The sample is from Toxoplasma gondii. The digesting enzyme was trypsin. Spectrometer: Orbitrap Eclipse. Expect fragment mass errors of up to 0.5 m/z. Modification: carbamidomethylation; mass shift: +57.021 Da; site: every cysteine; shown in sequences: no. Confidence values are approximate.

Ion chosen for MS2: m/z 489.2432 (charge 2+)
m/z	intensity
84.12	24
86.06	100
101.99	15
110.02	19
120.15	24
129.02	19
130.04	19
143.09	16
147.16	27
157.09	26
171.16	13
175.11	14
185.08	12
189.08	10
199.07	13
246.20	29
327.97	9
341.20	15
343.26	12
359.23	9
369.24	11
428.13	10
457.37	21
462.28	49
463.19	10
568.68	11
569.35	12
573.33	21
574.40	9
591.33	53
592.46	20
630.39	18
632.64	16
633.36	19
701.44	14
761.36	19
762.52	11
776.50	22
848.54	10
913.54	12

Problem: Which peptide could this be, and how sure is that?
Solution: ESGLESEVK
Assignment confidence: 99%
Other possibilities: nothing close

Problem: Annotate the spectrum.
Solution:
| m/z | ion |
|---|---|
| 86.06 | imm. L/I |
| 591.33 | y5 |
| 462.28 | y4 |
| 246.20 | y2 |
| 147.16 | y1 |
| 573.33 | y5-H2O |
| 592.46 | y5 isotope |
| 761.36 | y7 |
| 101.99 | a1 |
| 199.07 | b2-H2O |
| 369.24 | b4-H2O |
| 762.52 | y7 isotope |
| 463.19 | y4 isotope |
| 848.54 | y8 |
| 189.08 | a2 |
| 359.23 | a4 |
| 574.40 | y5-H2O isotope |

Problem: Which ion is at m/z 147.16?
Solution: The signal at m/z 147.16 corresponds to y1, namely the last residue (K), charge 1+.

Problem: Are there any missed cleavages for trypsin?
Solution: Missed sites: 0.

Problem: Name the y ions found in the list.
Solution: y1, y2, y4, y5, y7 and y8.